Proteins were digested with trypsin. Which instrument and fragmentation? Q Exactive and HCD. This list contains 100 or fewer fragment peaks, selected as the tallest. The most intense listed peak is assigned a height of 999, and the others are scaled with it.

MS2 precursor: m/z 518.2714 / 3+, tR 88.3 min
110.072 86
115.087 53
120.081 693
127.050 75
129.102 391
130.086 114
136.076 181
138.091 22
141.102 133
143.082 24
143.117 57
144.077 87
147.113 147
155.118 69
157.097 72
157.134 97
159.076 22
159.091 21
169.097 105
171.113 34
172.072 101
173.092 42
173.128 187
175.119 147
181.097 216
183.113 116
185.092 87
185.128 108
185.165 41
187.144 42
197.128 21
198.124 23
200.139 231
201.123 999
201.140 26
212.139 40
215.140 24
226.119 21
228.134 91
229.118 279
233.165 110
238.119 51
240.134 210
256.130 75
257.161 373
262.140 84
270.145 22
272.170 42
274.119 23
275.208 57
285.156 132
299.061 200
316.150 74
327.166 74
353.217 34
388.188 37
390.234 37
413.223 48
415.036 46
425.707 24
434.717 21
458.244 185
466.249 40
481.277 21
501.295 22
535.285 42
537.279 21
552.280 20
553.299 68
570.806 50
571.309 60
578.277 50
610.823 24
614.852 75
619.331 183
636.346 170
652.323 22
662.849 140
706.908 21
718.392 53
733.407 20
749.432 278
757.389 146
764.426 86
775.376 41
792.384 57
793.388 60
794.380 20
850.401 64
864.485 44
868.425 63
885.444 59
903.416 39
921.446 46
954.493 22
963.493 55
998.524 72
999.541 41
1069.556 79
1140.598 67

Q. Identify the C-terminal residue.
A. It is lysine (K).

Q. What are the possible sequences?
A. DLSPAALQGFYKDK 0.99

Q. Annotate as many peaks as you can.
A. 120.081 imm F | 129.102 y1-H2O | 130.086 y1-NH3 | 136.076 imm Y | 147.113 y1 | 201.123 a2 | 229.118 b2 | 238.119 int(SPA-H2O) | 240.134 int(PAA) | 256.130 int(SPA) | 262.140 y2 | 316.150 b3 | 327.166 int(SPAA) | 353.217 int(PAAL) | 390.234 y3 | 413.223 y11^3+ | 434.717 y7-NH3^2+ | 481.277 int(PAALQ) | 535.285 y9^2+ | 553.299 y4 | 570.806 y10^2+ | 571.309 y10^2+ isotope | 610.823 y11-NH3^2+ | 619.331 y11^2+ | 662.849 y12^2+ | 757.389 y6 | 868.425 y7-NH3 | 885.444 y7 | 998.524 y8 | 1069.556 y9 | 1140.598 y10